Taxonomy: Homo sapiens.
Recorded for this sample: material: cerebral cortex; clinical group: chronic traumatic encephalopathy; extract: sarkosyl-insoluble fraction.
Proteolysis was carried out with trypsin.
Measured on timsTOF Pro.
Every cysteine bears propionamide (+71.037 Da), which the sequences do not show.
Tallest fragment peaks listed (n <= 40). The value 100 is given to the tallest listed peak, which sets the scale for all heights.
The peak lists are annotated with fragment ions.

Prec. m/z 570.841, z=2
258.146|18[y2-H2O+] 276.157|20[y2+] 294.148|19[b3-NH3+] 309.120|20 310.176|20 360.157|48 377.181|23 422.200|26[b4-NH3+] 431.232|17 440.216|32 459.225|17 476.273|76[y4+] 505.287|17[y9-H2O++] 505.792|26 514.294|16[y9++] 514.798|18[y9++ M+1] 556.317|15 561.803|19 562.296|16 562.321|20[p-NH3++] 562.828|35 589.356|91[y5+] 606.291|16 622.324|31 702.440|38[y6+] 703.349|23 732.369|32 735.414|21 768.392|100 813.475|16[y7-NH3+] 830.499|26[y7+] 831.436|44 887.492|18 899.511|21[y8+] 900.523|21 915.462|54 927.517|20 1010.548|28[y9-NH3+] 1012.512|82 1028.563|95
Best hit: LQS[Dehydrated]QLLSLEK (0.45); LQS[Dehydrated]QLLSIEK (0.45)